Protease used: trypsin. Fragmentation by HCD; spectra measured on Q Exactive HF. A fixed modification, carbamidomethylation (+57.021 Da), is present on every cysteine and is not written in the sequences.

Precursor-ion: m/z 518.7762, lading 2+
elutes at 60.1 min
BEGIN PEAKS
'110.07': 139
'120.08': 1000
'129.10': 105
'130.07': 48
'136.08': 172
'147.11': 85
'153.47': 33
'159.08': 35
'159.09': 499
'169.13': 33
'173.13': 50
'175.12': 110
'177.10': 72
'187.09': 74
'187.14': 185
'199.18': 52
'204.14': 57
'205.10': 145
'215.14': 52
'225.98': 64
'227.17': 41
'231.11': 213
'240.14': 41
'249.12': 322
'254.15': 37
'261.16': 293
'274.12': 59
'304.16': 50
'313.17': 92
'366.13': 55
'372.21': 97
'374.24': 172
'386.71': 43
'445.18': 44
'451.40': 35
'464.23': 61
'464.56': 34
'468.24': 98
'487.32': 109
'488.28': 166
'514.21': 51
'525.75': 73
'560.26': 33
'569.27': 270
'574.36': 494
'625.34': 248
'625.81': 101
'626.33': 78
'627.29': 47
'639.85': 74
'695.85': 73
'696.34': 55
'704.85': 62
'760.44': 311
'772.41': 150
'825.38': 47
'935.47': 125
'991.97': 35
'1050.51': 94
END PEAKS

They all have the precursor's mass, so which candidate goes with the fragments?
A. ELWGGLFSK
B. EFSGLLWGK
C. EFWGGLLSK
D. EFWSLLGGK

The answer is D.

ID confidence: very high
Matched peaks: 147.11 y1 +K | 204.14 y2 +G | 261.16 y3 +G | 374.24 y4 +L | 487.32 y5 +L | 574.36 y6 +S | 760.44 y7 +W | 129.10 y1-H2O | 372.21 y7-NH3²⁺ | 445.18 b3-H2O | 249.12 a2 | 199.18 internal LL-CO | 227.17 internal LL | 274.12 internal WS | 120.08 immonium F | 159.09 immonium W